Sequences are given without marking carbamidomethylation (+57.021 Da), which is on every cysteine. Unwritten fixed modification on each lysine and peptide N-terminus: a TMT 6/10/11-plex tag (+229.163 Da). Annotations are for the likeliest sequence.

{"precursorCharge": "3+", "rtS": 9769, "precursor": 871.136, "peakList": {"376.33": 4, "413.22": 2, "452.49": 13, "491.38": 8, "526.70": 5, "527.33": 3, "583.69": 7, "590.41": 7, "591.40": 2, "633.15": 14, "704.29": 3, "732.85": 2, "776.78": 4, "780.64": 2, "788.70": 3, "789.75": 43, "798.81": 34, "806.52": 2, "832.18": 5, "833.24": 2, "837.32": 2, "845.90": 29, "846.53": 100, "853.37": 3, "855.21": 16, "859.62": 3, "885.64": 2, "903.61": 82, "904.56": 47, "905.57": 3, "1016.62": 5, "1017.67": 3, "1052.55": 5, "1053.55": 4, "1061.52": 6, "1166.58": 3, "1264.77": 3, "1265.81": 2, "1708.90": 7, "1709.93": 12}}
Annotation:
376.33: y1 +K
491.38: y2 +D
590.41: y3 +V
806.52: y5 +SE
452.49: y6++ +P
1016.62: y7 +L
780.64: y12++
413.22: b7++
1052.55: b9 +NI
1264.77: b11 +LV
633.15: b11++
798.81: b14++ +DDT
1708.90: b15 +L
855.21: b15++
789.75: b14-H2O++
845.90: b15-H2O++
903.61: y6 or b16++
591.40: y3 iso1
1017.67: y7 iso1
1053.55: b9 iso1
1265.81: b11 iso1
Leading candidate: GPDATGPNILVDDTLPSEVDK, probability 90%
Chemical formula: C108[13C]8H189N25[15N]2O40
Calculated mass: 2610.3794 Da
Share of listed intensity explained: 57%
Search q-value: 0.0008
Source protein: 116 kDa U5 small nuclear ribonucleoprotein component (EFTUD2, Q15029)
Protein positions: 736-756
Specificity: one end was not made by the enzyme

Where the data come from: The sample was obtained from Homo sapiens. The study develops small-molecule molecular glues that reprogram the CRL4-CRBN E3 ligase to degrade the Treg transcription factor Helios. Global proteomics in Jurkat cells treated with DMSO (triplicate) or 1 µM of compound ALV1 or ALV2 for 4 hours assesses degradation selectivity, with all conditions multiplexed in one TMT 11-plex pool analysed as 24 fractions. Conditions of this sample: run type: fraction series; strain: Jurkat; material: cells; health: T-cell acute lymphoblastic leukemia cell line; time: 4 hours; tmt channels: vehicle (DMSO) x3, ALV1 1 µM, ALV2 1 µM; fraction: 24. Protease: trypsin. Fragmentation was carried out by CID, with Orbitrap Fusion Lumos as the instrument. Fragment masses are of low resolution, good to about 0.5 m/z.